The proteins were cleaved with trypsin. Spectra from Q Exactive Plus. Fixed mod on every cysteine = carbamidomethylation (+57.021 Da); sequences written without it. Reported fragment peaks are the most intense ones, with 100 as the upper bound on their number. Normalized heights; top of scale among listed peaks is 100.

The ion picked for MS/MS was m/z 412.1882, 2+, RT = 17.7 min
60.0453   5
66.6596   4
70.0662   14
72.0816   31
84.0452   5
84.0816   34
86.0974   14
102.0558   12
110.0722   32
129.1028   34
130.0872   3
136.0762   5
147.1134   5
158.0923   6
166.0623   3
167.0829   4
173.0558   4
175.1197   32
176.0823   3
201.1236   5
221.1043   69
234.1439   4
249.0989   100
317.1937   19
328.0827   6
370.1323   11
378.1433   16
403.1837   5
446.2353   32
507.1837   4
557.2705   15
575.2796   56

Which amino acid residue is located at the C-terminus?
The residue is arginine (R).

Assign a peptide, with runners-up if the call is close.
[Gln->pyro-Glu]-QHEEAAR [0.98]

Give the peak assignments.
  84.0452 a(1)
  102.0558 imm. E
  110.0722 imm. H
  158.0923 y(1)-NH3
  175.1197 y(1)
  221.1043 a(2)
  249.0989 b(2)
  317.1937 y(3)
  378.1433 b(3)
  403.1837 p-H2O^2
  446.2353 y(4)
  507.1837 b(4)
  557.2705 y(5)-H2O
  575.2796 y(5)